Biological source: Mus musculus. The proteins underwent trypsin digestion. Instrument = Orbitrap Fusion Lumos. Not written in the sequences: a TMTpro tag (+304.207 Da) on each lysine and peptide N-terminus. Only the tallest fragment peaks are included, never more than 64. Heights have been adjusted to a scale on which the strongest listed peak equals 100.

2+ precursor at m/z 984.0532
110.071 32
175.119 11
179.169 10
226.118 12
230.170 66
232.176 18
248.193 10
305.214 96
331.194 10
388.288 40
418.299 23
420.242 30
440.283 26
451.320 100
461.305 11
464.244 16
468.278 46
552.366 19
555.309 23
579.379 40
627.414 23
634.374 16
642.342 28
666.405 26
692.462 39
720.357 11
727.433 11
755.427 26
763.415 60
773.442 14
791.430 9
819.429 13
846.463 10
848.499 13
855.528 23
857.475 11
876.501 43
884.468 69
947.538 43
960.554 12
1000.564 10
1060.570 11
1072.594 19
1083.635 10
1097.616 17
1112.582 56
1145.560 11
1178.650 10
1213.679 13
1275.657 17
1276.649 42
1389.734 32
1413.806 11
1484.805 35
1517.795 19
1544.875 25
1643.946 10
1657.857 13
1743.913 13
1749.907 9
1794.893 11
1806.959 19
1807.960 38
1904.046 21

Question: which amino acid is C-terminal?
Residue: lysine (K).

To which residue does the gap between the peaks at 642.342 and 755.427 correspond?
Observed difference: 113.085. Matching residue: leucine or isoleucine (L/I). Residue mass: 113.084.

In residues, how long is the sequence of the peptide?
11 residues in total.

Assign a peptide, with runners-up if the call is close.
{"YSSLEVEYLQK": 0.99}

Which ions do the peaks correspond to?
451.320  y1
579.379  y2
692.462  y3
855.528  y4
1083.635  y6
468.278  b1
555.309  b2
642.342  b3
755.427  b4
884.468  b5
1112.582  b7
440.283  a1
727.433  a4
305.214  whole tag

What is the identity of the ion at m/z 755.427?
Ion b4 is the peak at m/z 755.427: the first 4 residues (YSSL), charge 1+.

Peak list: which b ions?
b1, b2, b3, b4, b5 and b7.